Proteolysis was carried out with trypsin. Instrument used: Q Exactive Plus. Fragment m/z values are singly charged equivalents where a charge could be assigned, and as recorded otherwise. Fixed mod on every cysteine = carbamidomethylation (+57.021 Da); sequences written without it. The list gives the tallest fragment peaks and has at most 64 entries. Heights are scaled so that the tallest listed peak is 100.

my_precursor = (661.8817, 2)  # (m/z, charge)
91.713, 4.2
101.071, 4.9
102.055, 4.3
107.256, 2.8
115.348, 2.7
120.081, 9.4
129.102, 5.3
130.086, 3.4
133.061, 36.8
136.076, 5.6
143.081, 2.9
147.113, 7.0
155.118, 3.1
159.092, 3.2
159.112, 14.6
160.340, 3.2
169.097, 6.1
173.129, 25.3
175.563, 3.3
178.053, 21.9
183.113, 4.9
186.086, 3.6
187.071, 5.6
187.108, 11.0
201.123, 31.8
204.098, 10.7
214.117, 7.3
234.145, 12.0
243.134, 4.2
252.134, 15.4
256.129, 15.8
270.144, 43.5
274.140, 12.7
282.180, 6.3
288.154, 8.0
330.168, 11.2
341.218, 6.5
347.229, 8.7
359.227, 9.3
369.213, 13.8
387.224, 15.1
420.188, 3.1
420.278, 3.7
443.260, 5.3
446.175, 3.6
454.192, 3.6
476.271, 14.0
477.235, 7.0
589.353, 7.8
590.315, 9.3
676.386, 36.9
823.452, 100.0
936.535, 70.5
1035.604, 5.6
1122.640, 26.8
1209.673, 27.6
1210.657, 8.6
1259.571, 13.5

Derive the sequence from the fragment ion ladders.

The precursor ion (m/z 661.8817, charge 2+) has a neutral mass of 1321.749 Da.

With water plus a proton (19.018) as the starting point, the y ladder from the C-terminus reads:
y1 147.113: +128.095 = K
y2 234.145: +87.032 = S
y3 347.229: +113.084 = L/I
y4 476.271: +129.042 = E
y5 589.353: +113.082 = L/I
y6 676.386: +87.033 = S
y7 823.452: +147.066 = F
y8 936.535: +113.083 = L/I
y9 1035.604: +99.069 = V
y10 1122.640: +87.036 = S
y11 1209.673: +87.033 = S
Whole peptide (MH+) minus the last y ion: 113.08 = L/I

The b-ion series, read from the N-terminus, with a start of 1.007 (one proton):
b2 201.123: +200.116 = possibly L/I + S, or T + V (order not shown)
b3 288.154: +87.031 = S
b4 387.224: +99.070 = V

The peptide ISSVLFSIEISK is the match, with a theoretical mass of 1321.749 Da. The ladders do not distinguish L from I.

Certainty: 0.99
Identified fragments: {"y1": 147.113, "y2": 234.145, "y3": 347.229, "y4": 476.271, "y5": 589.353, "y6": 676.386, "y7": 823.452, "y8": 936.535, "y9": 1035.604, "y10": 1122.640, "y11": 1209.673, "b2": 201.123, "b3": 288.154, "b4": 387.224, "y1-H2O": 129.102, "y1-NH3": 130.086, "b2-H2O": 183.113, "b3-H2O": 270.144, "b4-H2O": 369.213, "a2": 173.129, "a4": 359.227, "internal-SV-CO": 159.112, "internal-SV-H2O": 169.097, "internal-SV": 187.108, "internal-IE": 243.134, "internal-SSV-H2O": 256.129, "internal-SSV": 274.140, "internal-SIE": 330.168, "internal-FSIE": 477.235, "immonium E": 102.055, "immonium F": 120.081}